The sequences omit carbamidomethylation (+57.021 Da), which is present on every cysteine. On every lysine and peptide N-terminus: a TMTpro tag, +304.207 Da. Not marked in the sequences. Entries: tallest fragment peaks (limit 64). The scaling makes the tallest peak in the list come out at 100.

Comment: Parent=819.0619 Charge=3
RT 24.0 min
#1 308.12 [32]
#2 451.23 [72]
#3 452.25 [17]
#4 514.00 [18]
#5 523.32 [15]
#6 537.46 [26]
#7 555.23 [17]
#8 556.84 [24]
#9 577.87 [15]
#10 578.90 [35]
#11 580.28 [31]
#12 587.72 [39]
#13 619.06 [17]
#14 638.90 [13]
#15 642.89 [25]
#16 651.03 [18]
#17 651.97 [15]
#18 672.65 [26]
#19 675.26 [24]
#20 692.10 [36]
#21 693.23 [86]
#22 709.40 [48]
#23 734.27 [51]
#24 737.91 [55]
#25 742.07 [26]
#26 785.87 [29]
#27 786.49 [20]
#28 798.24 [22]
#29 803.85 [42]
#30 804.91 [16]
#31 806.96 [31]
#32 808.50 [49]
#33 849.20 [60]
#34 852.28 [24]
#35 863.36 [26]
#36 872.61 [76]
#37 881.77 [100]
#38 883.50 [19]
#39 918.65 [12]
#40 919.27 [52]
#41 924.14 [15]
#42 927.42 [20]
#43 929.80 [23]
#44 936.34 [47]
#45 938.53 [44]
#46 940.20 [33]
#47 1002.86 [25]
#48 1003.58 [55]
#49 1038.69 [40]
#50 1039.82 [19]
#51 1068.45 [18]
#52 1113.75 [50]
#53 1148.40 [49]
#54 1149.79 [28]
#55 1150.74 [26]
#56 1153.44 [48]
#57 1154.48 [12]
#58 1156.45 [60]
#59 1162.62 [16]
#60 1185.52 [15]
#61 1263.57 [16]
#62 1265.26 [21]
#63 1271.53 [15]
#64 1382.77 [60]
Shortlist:
1. QGEDN[+0.9840]SHTQDTEDLEK	95%
Mods: deamidation on N5
Chemical formula: C88[13C]14H161N23[15N]4O42
Explained intensity: 50%
Bond coverage: 12 of 15
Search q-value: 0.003
Residues whose order the peaks leave open: Q1-E3, T11-E12
Fragment ions: b13^2 = 881.77, y3 = 693.23, y1 = 451.23, b5 = 849.20, y9 = 1382.77, b4 = 734.27, y4 = 808.50, b10^2 = 709.40, y7 = 1153.44, b6 = 936.34, b14^2 = 938.53, y11^2 = 803.85, y6 = 1038.69, b8^2 = 587.72, y9^2 = 692.10, y2 = 580.28, b7^2 = 537.46, b9-H2O^2 = 642.89, b15^2 or y15-H2O^2 = 1002.86, y12-H2O^2 = 852.28, y3-H2O or y15^3 = 675.26, y6 iso1 = 1039.82, b3 = 619.06, y1 iso1 = 452.25, y7 iso1 = 1154.48, y13^2 = 918.65

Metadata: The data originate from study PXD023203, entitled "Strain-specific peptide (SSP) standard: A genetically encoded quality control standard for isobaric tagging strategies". Origin (species): Mus musculus. Protease for the digest: trypsin. Instrument: Orbitrap Eclipse (fragmentation by CID). Fragments were measured at unit resolution, so match them within 0.5 m/z.